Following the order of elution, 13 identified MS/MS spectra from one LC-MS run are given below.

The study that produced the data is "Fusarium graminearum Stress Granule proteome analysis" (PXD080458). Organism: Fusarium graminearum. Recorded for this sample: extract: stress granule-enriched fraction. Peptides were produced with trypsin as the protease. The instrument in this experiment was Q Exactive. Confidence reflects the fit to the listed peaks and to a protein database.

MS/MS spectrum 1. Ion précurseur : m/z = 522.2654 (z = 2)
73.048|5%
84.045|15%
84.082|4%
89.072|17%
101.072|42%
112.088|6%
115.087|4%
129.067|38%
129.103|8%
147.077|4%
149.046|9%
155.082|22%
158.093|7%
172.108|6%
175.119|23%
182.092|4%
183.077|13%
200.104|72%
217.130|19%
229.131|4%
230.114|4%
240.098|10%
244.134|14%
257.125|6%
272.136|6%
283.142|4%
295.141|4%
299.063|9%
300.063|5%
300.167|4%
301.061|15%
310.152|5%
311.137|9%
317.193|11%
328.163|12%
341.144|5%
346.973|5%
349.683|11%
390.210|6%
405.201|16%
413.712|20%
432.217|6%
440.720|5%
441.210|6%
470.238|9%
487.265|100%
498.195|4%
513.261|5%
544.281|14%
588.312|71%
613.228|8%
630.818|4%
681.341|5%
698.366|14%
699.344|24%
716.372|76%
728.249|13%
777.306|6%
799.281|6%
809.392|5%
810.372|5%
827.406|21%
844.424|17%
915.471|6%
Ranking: {"GAAQQTPTNR": 0.99}
Matched intensity: 69% | Cleavages seen: 7 of 9 | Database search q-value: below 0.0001 | Order not shown by the fragments: G1-A2, T8-N9
Annotation:
y4 487.265
y6 716.372
b3 200.104
y5 588.312
a2 101.072
b2 129.067
y6-NH3 699.344
y1 175.119
y7-NH3 827.406
y7-H2O++ 413.712
y7 844.424
imm. Q-NH3 84.045
y6-H2O 698.366
b4 328.163
y6-H2O++ 349.683
y4-NH3 470.238
b4-NH3 311.137
y1-NH3 158.093
y3 390.210
y2-NH3 272.136
int QQ 257.125
imm. R-NH3 112.088
y8 915.471
a3 172.108
precursor-H2O++ 513.261
b4-H2O 310.152
int QQ-CO 229.131
a4 300.167
b3-H2O 182.092
int QT 230.114

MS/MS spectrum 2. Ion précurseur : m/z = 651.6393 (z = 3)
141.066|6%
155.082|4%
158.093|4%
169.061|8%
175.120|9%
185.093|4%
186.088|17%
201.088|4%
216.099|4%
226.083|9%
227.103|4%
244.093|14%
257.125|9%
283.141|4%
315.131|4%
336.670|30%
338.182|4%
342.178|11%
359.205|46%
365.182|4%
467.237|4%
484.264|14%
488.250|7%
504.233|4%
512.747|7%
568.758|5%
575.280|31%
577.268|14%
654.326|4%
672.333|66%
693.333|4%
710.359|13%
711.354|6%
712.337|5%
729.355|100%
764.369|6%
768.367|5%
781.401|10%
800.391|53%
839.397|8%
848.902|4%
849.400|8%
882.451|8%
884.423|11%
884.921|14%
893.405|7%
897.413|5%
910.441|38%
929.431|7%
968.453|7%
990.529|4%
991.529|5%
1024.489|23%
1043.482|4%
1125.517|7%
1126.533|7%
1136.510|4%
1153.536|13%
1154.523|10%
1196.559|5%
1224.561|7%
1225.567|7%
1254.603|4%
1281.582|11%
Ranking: {"ANAARPEAENEAGPSEPSR": 0.99}
Matched intensity: 90% | Cleavages seen: 14 of 18 | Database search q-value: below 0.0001 | Order not shown by the fragments: A1-N2, A4-R5, P6-E7, P17-S18
Annotation:
y7 729.355
y6 672.333
y8 800.391
y3 359.205
b9 910.441
y5 575.280
y6++ 336.670
b10 1024.489
b2 186.088
y17++ 13C 884.921
int EN 244.093
b11++ 577.268
b5 484.264
b11 1153.536
b7 710.359
y3-NH3 342.178
y17++ 884.423
b13 1281.582
b8 781.401
y11-H2O 1154.523
int EN-H2O 226.083
y1 175.120
b3 257.125
a9 882.451
b2-NH3 169.061
y16++ 13C 849.400
b10++ 512.747
y9 929.431
b12 13C 1225.567
b9-NH3 893.405
b12 1224.561
y4 488.250
b8-NH3 764.369
b11-NH3++ 568.758
b11-NH3 1136.510
int GP 155.082
y10 1043.482
int PS 185.093
int PE 227.103
y16++ 848.902
int AEN 315.131
b10-NH3++ 504.233
y7++ 365.182
int EN-CO 216.099
y6-H2O 654.326
a2 158.093
int EA 201.088
b5-NH3 467.237
b7-NH3 693.333

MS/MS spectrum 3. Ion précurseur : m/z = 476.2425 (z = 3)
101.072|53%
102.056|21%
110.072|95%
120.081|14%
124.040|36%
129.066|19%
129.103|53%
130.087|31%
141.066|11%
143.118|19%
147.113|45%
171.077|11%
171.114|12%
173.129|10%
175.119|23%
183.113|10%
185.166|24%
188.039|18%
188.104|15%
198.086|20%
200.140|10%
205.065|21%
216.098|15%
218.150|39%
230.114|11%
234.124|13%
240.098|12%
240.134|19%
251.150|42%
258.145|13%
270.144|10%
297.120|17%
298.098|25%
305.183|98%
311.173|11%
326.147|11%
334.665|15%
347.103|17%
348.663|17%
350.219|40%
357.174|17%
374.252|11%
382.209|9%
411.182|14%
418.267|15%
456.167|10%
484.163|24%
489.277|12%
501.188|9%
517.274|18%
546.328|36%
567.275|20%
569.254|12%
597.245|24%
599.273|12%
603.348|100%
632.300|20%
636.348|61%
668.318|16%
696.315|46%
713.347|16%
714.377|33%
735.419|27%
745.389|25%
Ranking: {"VLHC[Carbamidomethyl]GEQGAGLSAK": 0.99}
Matched intensity: 65% | Cleavages seen: 9 of 13 | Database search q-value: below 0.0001 | Order not shown by the fragments: V1-H3, C4-G5, A9-G10
Annotation:
y7 603.348
y3 305.183
imm. H 110.072
imm. Q 101.072
y1-H2O 129.103
b6 696.315
y1 147.113
int LH 251.150
b3 350.219
y2 218.150
y6 546.328
y8-NH3 714.377
y1-NH3 130.087
int HC[Carbamidomethyl] 298.098
a2 185.166
int HC[Carbamidomethyl]GE 484.163
imm. E 102.056
b13-NH3++ 632.300
b5 567.275
int GLS-H2O 240.134
int GA 129.066
int GL-CO 143.118
int C[Carbamidomethyl]GE 347.103
b6++ 348.663
a6 668.318
y4 418.267
int LHC[Carbamidomethyl] 411.182
int GLS 258.145
int GL 171.114
y12-NH3++ 599.273
y2-H2O 200.140

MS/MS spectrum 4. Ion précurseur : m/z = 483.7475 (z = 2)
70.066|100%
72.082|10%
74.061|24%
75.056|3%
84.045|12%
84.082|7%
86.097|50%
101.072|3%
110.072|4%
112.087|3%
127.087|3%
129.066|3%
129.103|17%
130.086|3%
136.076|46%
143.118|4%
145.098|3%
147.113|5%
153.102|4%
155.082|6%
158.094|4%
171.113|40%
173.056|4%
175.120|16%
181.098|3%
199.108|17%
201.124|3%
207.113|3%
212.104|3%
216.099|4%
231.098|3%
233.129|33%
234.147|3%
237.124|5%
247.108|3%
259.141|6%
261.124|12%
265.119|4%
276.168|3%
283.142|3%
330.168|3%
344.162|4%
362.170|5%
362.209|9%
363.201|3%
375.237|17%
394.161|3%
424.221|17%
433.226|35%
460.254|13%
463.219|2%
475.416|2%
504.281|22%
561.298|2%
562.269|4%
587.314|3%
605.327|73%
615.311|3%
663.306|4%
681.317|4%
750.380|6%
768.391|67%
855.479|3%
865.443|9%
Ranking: {"TPYTEVTR": 0.99}
Matched intensity: 77% | Cleavages seen: 7 of 7 | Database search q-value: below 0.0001 | Order not shown by the fragments: none
Annotation:
imm. P 70.066
y5 605.327
y6 768.391
imm. Y 136.076
a2 171.113
y7++ 433.226
int PY-CO 233.129
a1 74.061
y4 504.281
y3 375.237
y7-H2O++ 424.221
b2 199.108
y1 175.120
int PY 261.124
imm. E-H2O 84.045
imm. V 72.082
y7 865.443
y2-NH3 259.141
y6-H2O 750.380
b3 362.170
int YT-CO 237.124
int YT 265.119
y1-NH3 158.094
b3-H2O 344.162
y2 276.168
int TE 231.098
int YT-H2O 247.108
int YTE 394.161
y5-H2O 587.314
b2-H2O 181.098
imm. R-NH3 112.087
int TEV 330.168
int VT 201.124
b4 463.219

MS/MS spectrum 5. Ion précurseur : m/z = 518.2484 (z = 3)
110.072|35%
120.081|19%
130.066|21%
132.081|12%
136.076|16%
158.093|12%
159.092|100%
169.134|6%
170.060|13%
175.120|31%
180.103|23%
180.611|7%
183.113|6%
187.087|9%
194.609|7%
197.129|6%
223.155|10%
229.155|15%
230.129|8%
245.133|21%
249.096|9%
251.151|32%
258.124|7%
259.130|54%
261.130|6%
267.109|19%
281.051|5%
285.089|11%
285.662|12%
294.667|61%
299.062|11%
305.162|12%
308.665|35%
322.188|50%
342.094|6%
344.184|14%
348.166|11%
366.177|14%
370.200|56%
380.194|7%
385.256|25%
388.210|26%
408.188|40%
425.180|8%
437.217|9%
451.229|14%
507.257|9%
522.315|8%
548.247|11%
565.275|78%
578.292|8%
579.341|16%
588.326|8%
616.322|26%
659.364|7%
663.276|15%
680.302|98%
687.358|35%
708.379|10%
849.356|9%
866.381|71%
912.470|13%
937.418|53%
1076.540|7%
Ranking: {"HLHEVAWDNEFR": 0.99}
Matched intensity: 71% | Cleavages seen: 10 of 11 | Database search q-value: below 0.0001 | Order not shown by the fragments: H1-L2
Annotation:
imm. W 159.092
y5 680.302
y4 565.275
y6 866.381
b3-H2O 370.200
b4++ 259.130
y7 937.418
y2 322.188
imm. H 110.072
b6 687.358
b5++ 308.665
b2 251.151
y1 175.120
b5 616.322
b3 388.210
imm. F 120.081
int HE 267.109
y5-NH3 663.276
b6++ 344.184
int HEV 366.177
y3 451.229
y2-NH3 305.162
y1-NH3 158.093
y4-NH3 548.247
int HEV-H2O 348.166
a2 223.155
int HEVA 437.217
y6-NH3 849.356
a5 588.326
y6-NH3++ 425.180
int AW-CO 230.129
int AW 258.124
int LHE 380.194
b3++ 194.609
a6 659.364
Probably co-isolated: IM[Oxidation]TDYGFEGHPLR (3+), giving b2 261.130, y3 385.256, y4 522.315, y5 579.341, y6 708.379, y8 912.470

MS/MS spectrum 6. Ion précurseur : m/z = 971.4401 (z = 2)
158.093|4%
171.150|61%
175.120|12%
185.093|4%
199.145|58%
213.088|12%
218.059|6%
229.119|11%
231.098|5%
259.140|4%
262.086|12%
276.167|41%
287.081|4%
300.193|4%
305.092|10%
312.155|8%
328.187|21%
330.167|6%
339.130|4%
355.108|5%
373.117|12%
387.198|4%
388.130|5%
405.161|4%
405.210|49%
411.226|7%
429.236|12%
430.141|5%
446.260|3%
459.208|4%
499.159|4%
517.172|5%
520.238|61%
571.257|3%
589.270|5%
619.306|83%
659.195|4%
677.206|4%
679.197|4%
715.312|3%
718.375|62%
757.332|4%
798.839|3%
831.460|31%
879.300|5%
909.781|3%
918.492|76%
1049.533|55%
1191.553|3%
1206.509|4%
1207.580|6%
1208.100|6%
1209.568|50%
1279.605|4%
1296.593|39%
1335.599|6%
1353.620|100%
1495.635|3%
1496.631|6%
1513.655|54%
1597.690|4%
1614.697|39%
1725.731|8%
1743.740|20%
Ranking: {"VVETC[Carbamidomethyl]GSC[Carbamidomethyl]MSLVVDETR": 0.99}
Matched intensity: 92% | Cleavages seen: 15 of 16 | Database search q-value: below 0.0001 | Order not shown by the fragments: none
Annotation:
y12 1353.620
y5 619.306
y8 918.492
y6 718.375
a2 171.150
y4 520.238
b2 199.145
y9 1049.533
y13 1513.655
y10 1209.568
y3 405.210
y2 276.167
y14 1614.697
y11 1296.593
y7 831.460
b3 328.187
y15 1743.740
int TC[Carbamidomethyl] 262.086
int ET-H2O 213.088
y1 175.120
b4 429.236
int VE 229.119
int C[Carbamidomethyl]GS 305.092
int VET-H2O 312.155
y15-H2O 1725.731
b4-H2O 411.226
int VET 330.167
y13-NH3 1496.631
y12-H2O 1335.599
int C[Carbamidomethyl]G 218.059
int ET 231.098
b5 589.270
y3-H2O 387.198
y2-NH3 259.140
int C[Carbamidomethyl]GS-H2O 287.081
a3 300.193
y1-NH3 158.093
y13++ 757.332
b11-H2O 1206.509
y13-H2O 1495.635
b5-H2O 571.257
y14-H2O++ 798.839
b7-H2O 715.312
y10-H2O 1191.553

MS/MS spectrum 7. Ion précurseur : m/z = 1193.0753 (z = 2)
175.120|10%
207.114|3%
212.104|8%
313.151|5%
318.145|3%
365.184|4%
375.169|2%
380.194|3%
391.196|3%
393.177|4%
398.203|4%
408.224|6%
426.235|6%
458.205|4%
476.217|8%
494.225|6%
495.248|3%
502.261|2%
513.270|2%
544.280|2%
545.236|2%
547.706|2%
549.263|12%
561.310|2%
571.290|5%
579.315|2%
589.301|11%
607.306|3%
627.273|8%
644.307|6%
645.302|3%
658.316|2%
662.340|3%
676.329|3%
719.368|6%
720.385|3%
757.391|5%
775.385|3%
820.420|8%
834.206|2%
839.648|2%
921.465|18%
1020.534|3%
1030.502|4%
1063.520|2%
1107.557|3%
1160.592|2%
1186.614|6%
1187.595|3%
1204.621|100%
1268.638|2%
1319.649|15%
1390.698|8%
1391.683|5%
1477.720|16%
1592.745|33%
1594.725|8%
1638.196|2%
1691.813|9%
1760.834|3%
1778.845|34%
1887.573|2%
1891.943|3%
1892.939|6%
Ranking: {"GTAYTISVDSADPSVTTGISATDR": 0.99}
Matched intensity: 75% | Cleavages seen: 18 of 23 | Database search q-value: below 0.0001 | Order not shown by the fragments: G1-Y4, S20-A21, T22-D23
Annotation:
y12 1204.621
y18 1778.845
y16 1592.745
y9 921.465
y15 1477.720
y13 1319.649
y5 549.263
b6-H2O 589.301
y1 175.120
y17 1691.813
y8 820.420
y14 1390.698
b5-H2O 476.217
b3-H2O 212.104
y12-H2O 1186.614
b5 494.225
y19 13C 1892.939
y7 719.368
b4 393.177
a4 365.184
b7-H2O 676.329
y3 391.196
y19 1891.943
y18-H2O 1760.834
y6 662.340
y12-NH3 1187.595
y10 1020.534
y11 1107.557
b6 607.306
a6 579.315
b4-H2O 375.169

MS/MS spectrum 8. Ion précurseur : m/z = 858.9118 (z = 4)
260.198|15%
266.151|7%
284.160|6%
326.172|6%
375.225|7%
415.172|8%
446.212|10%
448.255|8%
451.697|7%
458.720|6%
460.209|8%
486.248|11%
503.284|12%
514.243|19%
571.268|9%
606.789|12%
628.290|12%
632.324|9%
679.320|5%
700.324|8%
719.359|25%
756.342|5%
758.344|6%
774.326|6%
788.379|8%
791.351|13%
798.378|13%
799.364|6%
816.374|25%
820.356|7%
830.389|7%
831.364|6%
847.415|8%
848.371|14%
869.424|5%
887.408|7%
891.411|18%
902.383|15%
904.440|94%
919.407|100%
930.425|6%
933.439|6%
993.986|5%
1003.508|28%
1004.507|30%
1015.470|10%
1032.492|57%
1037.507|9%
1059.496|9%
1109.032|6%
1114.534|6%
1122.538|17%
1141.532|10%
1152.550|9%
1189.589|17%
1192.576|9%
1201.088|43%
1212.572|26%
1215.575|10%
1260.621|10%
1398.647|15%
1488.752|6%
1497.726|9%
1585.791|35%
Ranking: {"GYGHVNYGAIPSVMYTHPEVAWVGQSEQDLK": 0.99}
Matched intensity: 77% | Cleavages seen: 23 of 30 | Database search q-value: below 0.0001 | Order not shown by the fragments: G1-H4, Y15-H17, E19-V20, L30-K31
Annotation:
b9 919.407
y8 904.440
b10 1032.492
y21++ 1201.088
y14 1585.791
y9 13C 1004.507
y9 1003.508
y6 719.359
b5 514.243
a9 891.411
b21++ 1122.538
y10 1189.589
b9-NH3 902.383
y2 260.198
b8 848.371
b7 791.351
y4 503.284
b6 628.290
a5 486.248
b10-NH3 1015.470
b22++ 1215.575
y11 1260.621
y21-NH3++ 1192.576
y5 632.324
y20++ 1152.550
y18++ 1059.496
y7 847.415
b9++ 460.209
b4 415.172
int PSV-H2O 266.151
y3 375.225
y7-NH3 830.389
y8-NH3 887.408
b9-NH3++ 451.697
int PSV 284.160
b7-NH3 774.326
int PEV 326.172
y19++ 1109.032
y13 1488.752
y17++ 993.986

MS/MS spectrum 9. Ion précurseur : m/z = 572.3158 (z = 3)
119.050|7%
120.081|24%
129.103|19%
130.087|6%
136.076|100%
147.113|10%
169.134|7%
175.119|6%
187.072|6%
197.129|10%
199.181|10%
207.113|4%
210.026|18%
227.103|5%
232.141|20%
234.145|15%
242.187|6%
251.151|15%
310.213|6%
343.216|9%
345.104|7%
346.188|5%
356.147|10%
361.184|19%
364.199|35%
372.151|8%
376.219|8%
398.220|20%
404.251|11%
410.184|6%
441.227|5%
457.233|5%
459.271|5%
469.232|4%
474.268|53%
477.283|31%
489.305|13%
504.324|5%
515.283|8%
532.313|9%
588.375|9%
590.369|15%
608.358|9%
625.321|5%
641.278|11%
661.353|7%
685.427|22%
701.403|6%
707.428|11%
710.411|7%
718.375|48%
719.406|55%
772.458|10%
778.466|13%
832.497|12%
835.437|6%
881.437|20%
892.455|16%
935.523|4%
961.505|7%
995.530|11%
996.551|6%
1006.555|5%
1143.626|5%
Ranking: {"IKIPEEIGDFVIEGR": 0.99}
Matched intensity: 21% | Cleavages seen: 8 of 14 | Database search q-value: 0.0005 | Order not shown by the fragments: I1-K2, I3-E6, D9-V11
Annotation:
y4 474.268
imm. F 120.081
y2 232.141
y3 361.184
y8 892.455
int PEEIGD 641.278
int PEE 356.147
b6 710.411
b3-H2O++ 169.134
b2 242.187
y1 175.119
y7 835.437
int IPEE 469.232
Probably co-isolated: IHFPLVAYSPVISAAK (3+), giving y1 147.113, b2 251.151, y4 376.219, b3 398.220, y5 489.305, y6 588.375, b5 608.358, y7 685.427, b6 707.428, y8 772.458, b7 778.466, y9 935.523, y10 1006.555

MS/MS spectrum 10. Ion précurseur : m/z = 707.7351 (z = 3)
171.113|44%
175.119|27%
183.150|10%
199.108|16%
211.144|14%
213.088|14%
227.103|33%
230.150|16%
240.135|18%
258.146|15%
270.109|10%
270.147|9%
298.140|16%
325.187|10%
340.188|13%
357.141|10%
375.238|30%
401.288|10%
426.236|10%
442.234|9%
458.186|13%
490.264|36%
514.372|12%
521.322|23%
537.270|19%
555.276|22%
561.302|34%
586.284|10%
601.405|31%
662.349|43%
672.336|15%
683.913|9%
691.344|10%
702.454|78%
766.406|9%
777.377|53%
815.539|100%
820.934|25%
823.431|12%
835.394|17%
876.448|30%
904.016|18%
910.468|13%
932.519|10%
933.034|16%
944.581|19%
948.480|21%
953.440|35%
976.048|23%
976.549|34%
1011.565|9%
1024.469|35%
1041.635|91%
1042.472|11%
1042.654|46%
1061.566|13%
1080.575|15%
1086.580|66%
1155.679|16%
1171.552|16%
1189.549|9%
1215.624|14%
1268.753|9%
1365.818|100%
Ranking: {"VASGPDTKPLNPELTSLLLR": 0.99}
Matched intensity: 54% | Cleavages seen: 15 of 19 | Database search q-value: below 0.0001 | Order not shown by the fragments: P5-K8
Annotation:
y12 1365.818
y7 815.539
y9 1041.635
y6 702.454
b2 171.113
y18++ 13C 976.549
int PE 227.103
y5 601.405
y1 175.119
y9++ 521.322
y18++ 976.048
y8 944.581
b3-H2O 240.135
y16++ 904.016
y10 1155.679
int PE-CO 199.108
a3 230.150
b11 1080.575
b3 258.146
int PL 211.144
int PD 213.088
int PEL 340.188
y4 514.372
y3 401.288
int SGPD 357.141
int GPD 270.109
int PL-CO 183.150
int PLN 325.187
int PDTK 442.234
y11 1268.753
y19++ 1011.565
Probably co-isolated: ESLELHFDAFPAEKEPLVDTADSLR (4+), giving y3 375.238, y4 490.264, y5 561.302, y6 662.349, y7 777.377, y8 876.448, y10 1086.580, b10 1189.549, y11 1215.624

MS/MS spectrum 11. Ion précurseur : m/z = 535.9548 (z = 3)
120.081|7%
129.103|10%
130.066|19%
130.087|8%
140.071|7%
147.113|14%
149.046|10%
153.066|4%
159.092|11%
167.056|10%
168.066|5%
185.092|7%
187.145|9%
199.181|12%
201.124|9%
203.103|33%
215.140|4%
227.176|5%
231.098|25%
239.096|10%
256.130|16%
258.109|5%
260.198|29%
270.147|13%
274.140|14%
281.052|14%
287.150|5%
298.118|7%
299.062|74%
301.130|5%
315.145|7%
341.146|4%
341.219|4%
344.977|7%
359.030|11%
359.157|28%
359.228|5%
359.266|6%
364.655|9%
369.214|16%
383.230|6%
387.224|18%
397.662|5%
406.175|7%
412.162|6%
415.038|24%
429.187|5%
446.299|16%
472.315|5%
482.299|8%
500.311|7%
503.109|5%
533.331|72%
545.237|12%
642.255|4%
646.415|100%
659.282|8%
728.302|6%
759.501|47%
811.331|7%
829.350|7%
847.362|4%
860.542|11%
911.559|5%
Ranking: {"TEQWNSTIISSVLK": 0.99}
Matched intensity: 63% | Cleavages seen: 12 of 13 | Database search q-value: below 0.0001 | Order not shown by the fragments: T1-E2
Annotation:
y6 646.415
y5 533.331
y7 759.501
a2 203.103
y2 260.198
b3 359.157
b2 231.098
int ISSV 387.224
y4 446.299
int SSV-H2O 256.130
y1 147.113
int SSV 274.140
b4 545.237
int II-CO 199.181
imm. W 159.092
y8 860.542
y1-H2O 129.103
int IS 201.124
b5 659.282
y1-NH3 130.087
int QW 315.145
b7-H2O 829.350
b6-H2O 728.302
y3 359.266
int WN 301.130
int II 227.176
int QWN 429.187
int EQ 258.109
int QW-CO 287.150
y4-NH3++ 215.140
b7 847.362
b3-H2O 341.146
b5-NH3 642.255

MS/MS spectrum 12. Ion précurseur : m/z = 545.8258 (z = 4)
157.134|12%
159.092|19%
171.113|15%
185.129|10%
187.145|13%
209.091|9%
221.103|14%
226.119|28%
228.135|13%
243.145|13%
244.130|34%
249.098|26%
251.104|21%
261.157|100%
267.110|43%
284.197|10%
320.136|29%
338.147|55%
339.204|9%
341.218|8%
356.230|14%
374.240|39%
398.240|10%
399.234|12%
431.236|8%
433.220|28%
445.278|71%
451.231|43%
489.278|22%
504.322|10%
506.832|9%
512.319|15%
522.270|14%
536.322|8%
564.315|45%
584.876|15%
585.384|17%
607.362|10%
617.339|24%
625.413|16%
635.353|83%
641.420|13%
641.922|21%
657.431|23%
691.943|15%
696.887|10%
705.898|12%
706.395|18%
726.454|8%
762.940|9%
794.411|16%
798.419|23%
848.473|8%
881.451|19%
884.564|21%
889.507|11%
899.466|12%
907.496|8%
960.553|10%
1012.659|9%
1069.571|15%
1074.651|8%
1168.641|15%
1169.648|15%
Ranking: {"EHALLAYTLGVKNLIVAINK": 0.99}
Matched intensity: 78% | Cleavages seen: 16 of 19 | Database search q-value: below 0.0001 | Order not shown by the fragments: E1-H2, I15-V16, N19-K20
Annotation:
y2 261.157
b6 635.353
y4 445.278
b3 338.147
b5 564.315
b2 267.110
b4 451.231
y3 374.240
y2-NH3 244.130
b3-H2O 320.136
b4++ 226.119
b4-H2O 433.220
b2-H2O 249.098
b6-H2O 617.339
y6 657.431
b7 798.419
y8 884.564
b8-H2O 881.451
b13++ 13C 706.395
b11 13C 1169.648
y13++ 691.943
y11++ 584.876
b10 1069.571
b11 1168.641
int LG 171.113
y3-H2O 356.230
y12++ 641.420
y2-H2O 243.145
int NL 228.135
b13++ 705.898
b8 899.466
int GVKN 399.234
int AL-CO 157.134
b13-H2O++ 696.887
int AL 185.129
int IVA 284.197
a6 607.362
int VAIN 398.240
y9 1012.659
y9++ 506.832
int NLI 341.218
a5 536.322

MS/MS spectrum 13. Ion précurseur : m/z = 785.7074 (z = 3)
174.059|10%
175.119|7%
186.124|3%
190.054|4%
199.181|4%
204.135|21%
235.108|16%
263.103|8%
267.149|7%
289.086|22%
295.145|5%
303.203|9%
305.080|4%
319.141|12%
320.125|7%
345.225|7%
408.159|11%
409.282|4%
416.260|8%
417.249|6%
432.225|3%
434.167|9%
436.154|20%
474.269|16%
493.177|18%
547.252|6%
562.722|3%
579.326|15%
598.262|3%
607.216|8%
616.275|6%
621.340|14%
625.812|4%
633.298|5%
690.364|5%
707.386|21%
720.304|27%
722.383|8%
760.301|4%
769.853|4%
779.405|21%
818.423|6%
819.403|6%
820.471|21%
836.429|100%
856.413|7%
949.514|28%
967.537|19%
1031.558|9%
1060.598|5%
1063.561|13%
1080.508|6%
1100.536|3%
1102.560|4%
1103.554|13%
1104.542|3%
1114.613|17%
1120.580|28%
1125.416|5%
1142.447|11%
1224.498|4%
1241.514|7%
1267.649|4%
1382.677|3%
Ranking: {"QVHDM[Oxidation]LDDDGVFFLQYAGIR": 0.90}
Matched intensity: 21% | Cleavages seen: 9 of 19 | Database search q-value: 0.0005 | Order not shown by the fragments: Q1-G10, G18-I19
Annotation:
y6 707.386
y7 820.471
y8 967.537
y9 1114.613
y5 579.326
b10 1142.447
y4 416.260
b11 1241.514
y1 175.119
y3 345.225
y6-NH3 690.364
b10-NH3 1125.416
b11-NH3 1224.498
b10-H2O++ 562.722